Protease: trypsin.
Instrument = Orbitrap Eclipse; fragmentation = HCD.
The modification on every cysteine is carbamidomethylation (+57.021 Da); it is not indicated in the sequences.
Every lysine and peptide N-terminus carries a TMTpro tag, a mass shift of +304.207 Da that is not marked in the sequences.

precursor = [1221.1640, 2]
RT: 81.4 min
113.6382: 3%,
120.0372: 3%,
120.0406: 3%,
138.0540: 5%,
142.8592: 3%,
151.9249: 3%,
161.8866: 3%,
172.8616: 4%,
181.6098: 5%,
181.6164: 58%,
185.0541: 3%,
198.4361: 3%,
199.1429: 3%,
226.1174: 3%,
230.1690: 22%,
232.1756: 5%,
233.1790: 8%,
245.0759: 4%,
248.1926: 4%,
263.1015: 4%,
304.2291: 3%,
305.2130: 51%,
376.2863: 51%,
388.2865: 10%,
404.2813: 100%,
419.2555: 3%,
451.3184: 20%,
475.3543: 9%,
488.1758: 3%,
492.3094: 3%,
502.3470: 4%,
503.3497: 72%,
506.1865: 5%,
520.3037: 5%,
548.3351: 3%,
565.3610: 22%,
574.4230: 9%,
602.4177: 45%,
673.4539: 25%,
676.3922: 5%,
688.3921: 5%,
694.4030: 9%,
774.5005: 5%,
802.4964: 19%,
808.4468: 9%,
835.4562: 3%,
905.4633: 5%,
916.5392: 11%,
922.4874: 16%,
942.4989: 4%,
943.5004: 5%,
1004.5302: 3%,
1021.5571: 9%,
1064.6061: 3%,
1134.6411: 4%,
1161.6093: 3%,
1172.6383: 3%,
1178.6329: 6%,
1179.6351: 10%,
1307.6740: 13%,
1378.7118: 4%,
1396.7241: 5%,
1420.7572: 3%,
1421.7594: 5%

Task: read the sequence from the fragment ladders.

From precursor m/z 1221.1640 and charge 2+, the neutral mass comes to 2440.313 Da.

y ions in order from the C-terminus, measured from water plus a proton (19.018):
y1 451.3184: +432.3006 = K(+304.21)
y2 565.3610: +114.0426 = N
y3 694.4030: +129.0420 = E
y4 808.4468: +114.0438 = N
y5 922.4874: +114.0406 = N
y6 1021.5571: +99.0697 = V
y7 1134.6411: +113.0840 = L/I
y9 1378.7118: +244.0707 = possibly D + E, or M(+15.99) + P (order not shown)
MH+ exceeds the last y ion by 1062.61, corresponding to an open gap

b ladder from the N-terminus, baseline proton = 1.007:
b1 404.2813: +403.2740 = V with the terminal +304.21
b2 503.3497: +99.0684 = V
b3 602.4177: +99.0680 = V
b4 673.4539: +71.0362 = A
b5 802.4964: +129.0425 = E
b6 916.5392: +114.0428 = N
b8 1178.6329: +262.0937 = possibly D + F, or M + M (order not shown)
b9 1307.6740: +129.0411 = E
b10 1420.7572: +113.0832 = L/I

Between the cleavages of b 916.5392 and y 1378.7118, by the precursor mass: 147.08 = F
Between the cleavages of b 1178.6329 and y 1378.7118, by the precursor mass: 115.02 = D

matched_peptide = VVVAENFDEIVNNENK; calculated_mass = 2440.309 Da. The ladders do not distinguish L from I.

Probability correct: 99%
Fragment matches: internal VV at 199.1429, internal DE at 245.0759, internal FD at 263.1015, whole tag at 305.2130, a1 at 376.2863, b1 at 404.2813, y1 at 451.3184, a2 at 475.3543, b2 at 503.3497, internal ENFD at 506.1865, y2-NH3 at 548.3351, y2 at 565.3610, a3 at 574.4230, b3 at 602.4177, b4 at 673.4539, y3-H2O at 676.3922, y3 at 694.4030, a5 at 774.5005, b5 at 802.4964, y4 at 808.4468, y5-NH3 at 905.4633, b6 at 916.5392, y5 at 922.4874, y6-NH3 at 1004.5302, y6 at 1021.5571, y7 at 1134.6411, b8-NH3 at 1161.6093, b8 at 1178.6329, b9 at 1307.6740, y9 at 1378.7118, b10 at 1420.7572